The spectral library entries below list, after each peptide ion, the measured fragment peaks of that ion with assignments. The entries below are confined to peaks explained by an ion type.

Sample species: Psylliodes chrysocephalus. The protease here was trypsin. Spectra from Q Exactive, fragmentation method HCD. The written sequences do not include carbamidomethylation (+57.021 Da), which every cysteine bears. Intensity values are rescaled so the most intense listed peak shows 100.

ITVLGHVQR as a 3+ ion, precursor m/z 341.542
72.081=27 [Imm-V];
74.061=4 [Imm-T];
84.045=2 [Imm-Q-NH3];
86.097=100 [Imm-L/I];
101.071=4 [Imm-Q];
110.072=6 [Imm-H];
143.118=4 [int LG-CO];
171.112=2 [int LG];
173.128=42 [int TV-CO];
175.119=10 [y1];
183.114=2 [int TV-H2O];
185.165=16 [int VL-CO];
187.144=15 [a2];
195.089=2 [int GH];
197.128=2 [b2-H2O];
201.123=21 [int TV];
213.160=5 [int VL];
215.139=5 [b2];
270.156=16 [y4++];
294.153=2 [int GHV];
298.666=18 [y5++];
303.178=6 [y2];
308.171=2 [int LGH];
355.209=29 [y6++];
402.247=10 [y3];
404.742=11 [y7++];
455.267=8 [y8++];
539.302=6 [y4];
596.327=31 [y5];
709.412=24 [y6]
Estimated probability: 99%